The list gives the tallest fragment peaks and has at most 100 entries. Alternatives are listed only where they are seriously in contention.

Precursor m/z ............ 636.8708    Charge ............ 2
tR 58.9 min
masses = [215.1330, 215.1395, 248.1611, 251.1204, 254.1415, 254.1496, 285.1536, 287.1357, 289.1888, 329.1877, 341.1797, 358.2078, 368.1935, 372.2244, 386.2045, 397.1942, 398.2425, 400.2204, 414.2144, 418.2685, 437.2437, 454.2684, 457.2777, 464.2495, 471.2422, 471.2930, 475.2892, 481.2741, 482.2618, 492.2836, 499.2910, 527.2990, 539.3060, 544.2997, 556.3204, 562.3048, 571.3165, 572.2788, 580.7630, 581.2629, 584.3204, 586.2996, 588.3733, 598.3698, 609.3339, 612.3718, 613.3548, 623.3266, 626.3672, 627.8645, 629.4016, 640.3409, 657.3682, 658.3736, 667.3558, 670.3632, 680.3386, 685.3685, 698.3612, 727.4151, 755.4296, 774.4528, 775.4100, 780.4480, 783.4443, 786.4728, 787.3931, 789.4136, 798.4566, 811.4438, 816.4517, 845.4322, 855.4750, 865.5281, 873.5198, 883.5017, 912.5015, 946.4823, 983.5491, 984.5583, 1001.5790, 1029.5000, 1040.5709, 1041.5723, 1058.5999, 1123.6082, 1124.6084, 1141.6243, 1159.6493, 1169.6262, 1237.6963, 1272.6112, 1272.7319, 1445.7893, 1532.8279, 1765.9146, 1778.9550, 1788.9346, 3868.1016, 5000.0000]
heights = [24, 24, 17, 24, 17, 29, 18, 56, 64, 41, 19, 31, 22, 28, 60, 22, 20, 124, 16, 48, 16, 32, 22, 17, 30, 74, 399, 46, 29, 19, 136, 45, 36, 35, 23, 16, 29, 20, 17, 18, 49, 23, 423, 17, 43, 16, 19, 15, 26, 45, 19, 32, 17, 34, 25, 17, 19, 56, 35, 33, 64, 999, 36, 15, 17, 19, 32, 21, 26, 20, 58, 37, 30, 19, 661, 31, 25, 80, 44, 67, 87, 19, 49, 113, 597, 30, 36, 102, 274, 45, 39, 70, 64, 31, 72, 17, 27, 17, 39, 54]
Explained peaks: 215.1395 is b2 | 248.1611 is y2 | 254.1496 is b3-H2O | 287.1357 is int. TGQ | 372.2244 is a4 | 386.2045 is int. TGQV | 400.2204 is b4 | 414.2144 is int. QVW | 418.2685 is y4 | 457.2777 is y5-H2O | 471.2930 is a5 | 475.2892 is y5 | 481.2741 is b5-H2O | 482.2618 is b5-NH3 | 492.2836 is y9-H2O++ | 499.2910 is b5 | 527.2990 is int. QVWL | 588.3733 is y6 | 627.8645 is prec-H2O++ | 667.3558 is b6-H2O | 685.3685 is b6 | 774.4528 is y7 | 780.4480 is b7-H2O | 798.4566 is b7 | 855.4750 is b8 | 873.5198 is y8 | 912.5015 is b9 | 984.5583 is y9-NH3 | 1001.5790 is y9 | 1041.5723 is y10-NH3 | 1058.5999 is y10 | 1159.6493 is y11 | 1272.7319 is prec
Sequences that fit:
1. LTGQVWLGGLTK (99%)
Mods: none
Elemental formula: C59H97N15O16
Theoretical neutral mass: 1271.7238 Da
Precursor error: +2.6 ppm
Explained intensity: 69%
Bonds covered: 10 of 11
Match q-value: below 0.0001

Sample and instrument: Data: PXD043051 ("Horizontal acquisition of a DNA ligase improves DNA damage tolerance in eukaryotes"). The sample was taken from Adineta vaga. Enzyme used for proteolysis: trypsin. Acquisition instrument: timsTOF Pro.